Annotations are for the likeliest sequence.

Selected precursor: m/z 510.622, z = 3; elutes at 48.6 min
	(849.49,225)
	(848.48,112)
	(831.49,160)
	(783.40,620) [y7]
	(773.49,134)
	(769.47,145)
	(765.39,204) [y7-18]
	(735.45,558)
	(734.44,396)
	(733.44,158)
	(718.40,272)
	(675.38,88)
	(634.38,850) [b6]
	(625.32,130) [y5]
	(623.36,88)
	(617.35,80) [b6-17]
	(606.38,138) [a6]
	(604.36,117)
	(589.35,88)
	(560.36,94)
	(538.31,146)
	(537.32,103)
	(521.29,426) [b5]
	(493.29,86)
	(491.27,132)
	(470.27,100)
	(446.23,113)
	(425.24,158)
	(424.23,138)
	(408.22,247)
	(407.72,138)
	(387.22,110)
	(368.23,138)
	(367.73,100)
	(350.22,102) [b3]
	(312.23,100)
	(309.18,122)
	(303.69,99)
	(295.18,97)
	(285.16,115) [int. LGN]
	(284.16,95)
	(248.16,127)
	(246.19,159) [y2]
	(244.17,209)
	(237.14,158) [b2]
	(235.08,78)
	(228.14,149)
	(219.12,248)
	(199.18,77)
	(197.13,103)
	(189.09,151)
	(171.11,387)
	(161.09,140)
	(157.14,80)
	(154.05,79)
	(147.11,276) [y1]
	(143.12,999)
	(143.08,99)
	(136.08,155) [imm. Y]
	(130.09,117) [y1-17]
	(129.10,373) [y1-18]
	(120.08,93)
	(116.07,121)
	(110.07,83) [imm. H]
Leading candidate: VHLGNLLGTSYEVK, 0.99
Modifications: none
Calculated monoisotopic mass: 1528.8249 Da
Share of listed intensity explained: 33%
Cleavages seen: 8 of 13
Observed mass: 1528.844 Da

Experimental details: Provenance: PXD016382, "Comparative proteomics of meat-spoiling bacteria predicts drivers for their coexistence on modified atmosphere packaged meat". The proteins underwent trypsin digestion. Fragment spectra were generated by HCD and measured on Q Exactive HF-X.